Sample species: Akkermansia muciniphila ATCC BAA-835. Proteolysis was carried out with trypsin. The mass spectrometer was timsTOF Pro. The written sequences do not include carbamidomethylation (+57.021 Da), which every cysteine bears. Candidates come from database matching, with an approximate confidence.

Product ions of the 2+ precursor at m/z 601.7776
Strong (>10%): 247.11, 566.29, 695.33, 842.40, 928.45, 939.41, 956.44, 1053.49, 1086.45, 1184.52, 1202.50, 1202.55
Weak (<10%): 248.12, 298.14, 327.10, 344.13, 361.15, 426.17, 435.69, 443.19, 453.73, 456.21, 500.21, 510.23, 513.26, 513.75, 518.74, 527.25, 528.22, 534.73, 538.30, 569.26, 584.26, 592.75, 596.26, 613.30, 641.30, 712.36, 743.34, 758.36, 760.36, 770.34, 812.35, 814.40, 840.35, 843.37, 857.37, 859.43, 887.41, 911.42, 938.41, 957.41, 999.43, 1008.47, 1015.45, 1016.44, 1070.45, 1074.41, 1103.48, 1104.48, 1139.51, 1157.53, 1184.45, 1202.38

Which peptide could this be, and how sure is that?
VSELHEFNPM (0.99)

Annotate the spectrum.
247.11: y2, 361.15: y3, 887.41: y7, 1016.44: y8, 1103.48: y9, 566.29: b5, 695.33: b6, 842.40: b7, 956.44: b8, 1053.49: b9, 527.25: b9²⁺, 344.13: y3-NH3, 435.69: y7-NH3²⁺, 999.43: y8-NH3, 500.21: y8-NH3²⁺, 1086.45: y9-NH3, 939.41: b8-NH3, 518.74: b9-NH3²⁺, 538.30: a5, 814.40: a7, 928.45: a8, 1202.55: precursor, 528.22: int(HEFN), 1104.48: y9 isotope

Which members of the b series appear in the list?
b5, b6, b7, b8 and b9.

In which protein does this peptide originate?
Pyruvate, phosphate dikinase (Amuc_1974, B2UNS1), residues 692 to 701.

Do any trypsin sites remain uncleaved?
No.

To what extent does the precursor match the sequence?
Error in ppm: -2.6 (calculated m/z 601.7792).